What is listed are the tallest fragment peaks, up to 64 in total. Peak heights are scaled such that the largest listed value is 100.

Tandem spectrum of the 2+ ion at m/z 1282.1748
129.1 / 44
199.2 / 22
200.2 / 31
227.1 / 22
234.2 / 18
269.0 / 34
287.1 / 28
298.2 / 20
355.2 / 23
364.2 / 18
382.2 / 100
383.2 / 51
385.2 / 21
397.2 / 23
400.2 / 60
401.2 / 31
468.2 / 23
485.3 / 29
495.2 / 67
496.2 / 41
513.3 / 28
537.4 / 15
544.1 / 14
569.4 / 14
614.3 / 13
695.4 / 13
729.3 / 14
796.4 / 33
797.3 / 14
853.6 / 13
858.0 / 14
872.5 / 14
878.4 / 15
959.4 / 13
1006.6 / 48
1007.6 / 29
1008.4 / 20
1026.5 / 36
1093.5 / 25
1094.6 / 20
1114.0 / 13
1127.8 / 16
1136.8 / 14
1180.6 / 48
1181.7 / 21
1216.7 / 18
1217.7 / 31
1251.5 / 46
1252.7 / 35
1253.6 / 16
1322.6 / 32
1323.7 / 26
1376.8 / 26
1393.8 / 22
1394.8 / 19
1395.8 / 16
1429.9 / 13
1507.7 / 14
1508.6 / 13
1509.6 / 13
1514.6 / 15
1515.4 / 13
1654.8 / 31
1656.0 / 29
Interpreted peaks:
234.2: y2 +SK
495.2: y4 +NF
695.4: y6 +TV
796.4: y7 +T
1006.6: y9 +PI
1093.5: y10 +S
1180.6: y11 +S
1251.5: y12 +A
1322.6: y13 +A
1393.8: y14 +A
1507.7: y15 +N
1654.8: y16 +F
1026.5: y20++
200.2: b2 +QA
287.1: b3 +S
400.2: b4 +L
513.3: b5 +I
129.1: y1-H2O
364.2: y3-NH3
269.0: b3-H2O
382.2: b4-H2O
485.3: a5
797.3: y7 iso1
1007.6: y9 iso1
1094.6: y10 iso1
1181.7: y11 iso1
1252.7: y12 iso1
1323.7: y13 iso1
1394.8: y14 iso1
1508.6: y15 iso1
1656.0: y16 iso1
Top candidate: QASLIPEAVFNAAASSPITTVNFSK (0.99)
Formula: C115H183N29O37
Matched intensity: 61%
Bonds covered: 16 of 24
Source protein: Leucine-rich repeat-containing protein 40 (lrrc40, Q6GPJ5)
Protein's organism: Xenopus laevis

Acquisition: Taxonomy: Xenopus laevis. Conditions of this sample: material: egg extract; extract: biotinylated H3.3 N-terminal tail peptide pull-down, streptavidin beads. Cleaved with trypsin. Mass spectrometer: Orbitrap Fusion. Fragmentation method: HCD. MS2 resolution: low (0.5 m/z tolerance).